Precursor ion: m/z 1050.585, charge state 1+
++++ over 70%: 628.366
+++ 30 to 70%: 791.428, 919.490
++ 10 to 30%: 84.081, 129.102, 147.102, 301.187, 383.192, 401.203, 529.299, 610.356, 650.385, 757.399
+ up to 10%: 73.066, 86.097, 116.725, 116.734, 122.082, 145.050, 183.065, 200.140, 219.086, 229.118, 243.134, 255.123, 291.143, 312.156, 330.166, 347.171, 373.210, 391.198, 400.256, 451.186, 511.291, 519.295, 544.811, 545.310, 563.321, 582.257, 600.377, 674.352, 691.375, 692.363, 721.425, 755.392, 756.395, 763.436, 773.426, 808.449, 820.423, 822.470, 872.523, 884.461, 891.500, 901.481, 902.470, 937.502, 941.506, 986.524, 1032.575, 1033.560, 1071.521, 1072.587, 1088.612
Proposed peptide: VETAKVYQL
Est. probability: 0.99
Share of listed intensity explained: 69%
Backbone bonds with an ion: 7 of 8
Order not fixed by the main ion series: V1-E2
Annotated peaks: 84.08 [immonium K-NH3] | 86.10 [immonium L/I] | 200.14 [int AK] | 229.12 [b2] | 301.19 [int TAK] | 330.17 [b3] | 373.21 [a4] | 383.19 [b4-H2O] | 391.20 [int VYQ] | 400.26 [int TAKV] | 401.20 [b4] | 511.29 [b5-H2O] | 519.30 [int KVYQ] | 529.30 [b5] | 610.36 [b6-H2O] | 628.37 [b6] | 650.39 [y5] | 721.43 [y6] | 763.44 [a7] | 773.43 [b7-H2O] | 791.43 [b7] | 822.47 [y7] | 901.48 [b8-H2O] | 919.49 [b8] | 1032.58 [precursor-H2O] | 1033.56 [precursor-NH3]

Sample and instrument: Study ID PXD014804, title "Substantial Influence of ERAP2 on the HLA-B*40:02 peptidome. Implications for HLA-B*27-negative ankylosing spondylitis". Organism: Homo sapiens. Sample conditions: strain: HMy2.C1R transfected with HLA-B*40:02; material: B lymphoblastoid cells; extract: HLA class I-bound peptides (W6/32 immunoaffinity, acid elution). The spectra come from peptides that were not subjected to protease digestion. Instrument: Q Exactive; fragmentation: HCD.